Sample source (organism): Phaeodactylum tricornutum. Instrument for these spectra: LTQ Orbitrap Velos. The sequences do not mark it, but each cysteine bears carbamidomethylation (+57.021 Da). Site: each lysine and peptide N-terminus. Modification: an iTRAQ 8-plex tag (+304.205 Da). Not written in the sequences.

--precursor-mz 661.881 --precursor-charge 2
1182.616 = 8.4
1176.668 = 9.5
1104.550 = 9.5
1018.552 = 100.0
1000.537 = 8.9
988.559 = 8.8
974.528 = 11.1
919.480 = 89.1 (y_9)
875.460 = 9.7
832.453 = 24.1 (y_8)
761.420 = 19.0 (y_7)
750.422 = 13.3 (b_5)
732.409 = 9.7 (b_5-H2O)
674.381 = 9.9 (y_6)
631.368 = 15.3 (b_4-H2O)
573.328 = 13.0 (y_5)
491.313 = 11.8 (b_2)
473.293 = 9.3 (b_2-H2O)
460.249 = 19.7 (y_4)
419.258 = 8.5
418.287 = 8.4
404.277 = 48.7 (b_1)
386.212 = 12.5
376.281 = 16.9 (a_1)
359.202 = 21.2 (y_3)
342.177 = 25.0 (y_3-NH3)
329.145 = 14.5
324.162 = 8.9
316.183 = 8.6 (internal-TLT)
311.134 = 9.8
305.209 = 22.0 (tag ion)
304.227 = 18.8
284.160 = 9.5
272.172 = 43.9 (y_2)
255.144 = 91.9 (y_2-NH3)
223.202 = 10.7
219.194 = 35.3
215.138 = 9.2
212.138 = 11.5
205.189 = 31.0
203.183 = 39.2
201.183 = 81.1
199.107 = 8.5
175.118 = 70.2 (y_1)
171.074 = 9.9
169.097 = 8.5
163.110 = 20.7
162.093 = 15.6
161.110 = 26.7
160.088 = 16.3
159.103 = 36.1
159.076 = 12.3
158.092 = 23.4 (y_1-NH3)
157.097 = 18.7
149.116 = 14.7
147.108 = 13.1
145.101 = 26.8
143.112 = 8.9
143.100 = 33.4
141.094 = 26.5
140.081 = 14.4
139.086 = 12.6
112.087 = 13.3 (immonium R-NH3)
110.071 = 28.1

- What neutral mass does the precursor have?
  The expression (m/z − 1.00728) × 2 evaluates to 1321.747 Da.

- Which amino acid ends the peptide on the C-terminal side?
  Arginine, symbol R.

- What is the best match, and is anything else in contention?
  VSASTLTSPR 0.99

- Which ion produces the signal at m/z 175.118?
  Peak at m/z 175.118, assigned y_1: the last residue (R), charge 1+.

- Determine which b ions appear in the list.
  b1, b2 and b5.